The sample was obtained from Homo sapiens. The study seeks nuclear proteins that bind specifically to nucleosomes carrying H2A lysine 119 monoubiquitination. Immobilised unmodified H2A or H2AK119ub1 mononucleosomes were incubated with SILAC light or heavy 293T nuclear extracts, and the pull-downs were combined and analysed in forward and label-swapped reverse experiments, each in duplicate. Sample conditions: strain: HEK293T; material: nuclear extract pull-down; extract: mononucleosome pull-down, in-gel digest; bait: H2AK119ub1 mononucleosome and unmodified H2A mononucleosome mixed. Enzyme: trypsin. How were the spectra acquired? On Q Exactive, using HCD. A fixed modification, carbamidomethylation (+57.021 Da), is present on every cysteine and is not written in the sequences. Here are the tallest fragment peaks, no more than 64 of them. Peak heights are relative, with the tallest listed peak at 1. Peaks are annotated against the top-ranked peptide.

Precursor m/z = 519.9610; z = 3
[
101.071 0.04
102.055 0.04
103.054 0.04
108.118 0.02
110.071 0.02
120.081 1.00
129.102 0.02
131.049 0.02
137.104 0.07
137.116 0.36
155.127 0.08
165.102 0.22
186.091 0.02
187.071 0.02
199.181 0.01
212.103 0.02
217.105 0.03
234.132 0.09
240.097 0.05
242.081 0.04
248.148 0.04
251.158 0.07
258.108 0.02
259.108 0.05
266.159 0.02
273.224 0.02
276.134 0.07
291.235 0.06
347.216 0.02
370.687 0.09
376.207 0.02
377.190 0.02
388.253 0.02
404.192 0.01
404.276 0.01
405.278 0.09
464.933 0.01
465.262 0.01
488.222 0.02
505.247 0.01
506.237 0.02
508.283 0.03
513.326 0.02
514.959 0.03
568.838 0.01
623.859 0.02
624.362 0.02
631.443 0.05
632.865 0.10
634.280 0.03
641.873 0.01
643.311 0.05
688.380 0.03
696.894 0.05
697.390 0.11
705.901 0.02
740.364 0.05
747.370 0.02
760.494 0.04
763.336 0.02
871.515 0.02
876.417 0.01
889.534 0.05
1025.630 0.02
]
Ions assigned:
- immonium Q, 101.071
- immonium E, 102.055
- immonium F, 120.081
- y1-18, 137.116
- y1, 155.127
- internal QE-18, 240.097
- internal EK(+8.01)-18, 248.148
- internal NK(+8.01), 251.158
- internal QE, 258.108
- b2-17, 259.108
- internal EK(+8.01), 266.159
- y2-18, 273.224
- b2, 276.134
- y2, 291.235
- y3-17, 388.253
- b3, 404.192
- y3, 405.278
- internal K(+8.01)EEL, 508.283
- y8^2, 513.326
- y9-18^2, 568.838
- y5, 631.443
- y10-18^2, 632.865
- y10^2, 641.873
- y11-18^2, 696.894
- y11-17^2, 697.390
- y11^2, 705.901
- y6, 760.494
- y7-18, 871.515
- y7, 889.534
- y8, 1025.630
Match: FQQEK(+8.01)EELINK(+8.01)K(+8.01) (prob. 0.99)
Elemental formula: C50[13C]18H112N12[15N]6O22; Matched intensity: 70%; Bond coverage: 10 of 11; Residues the ladder does not order: none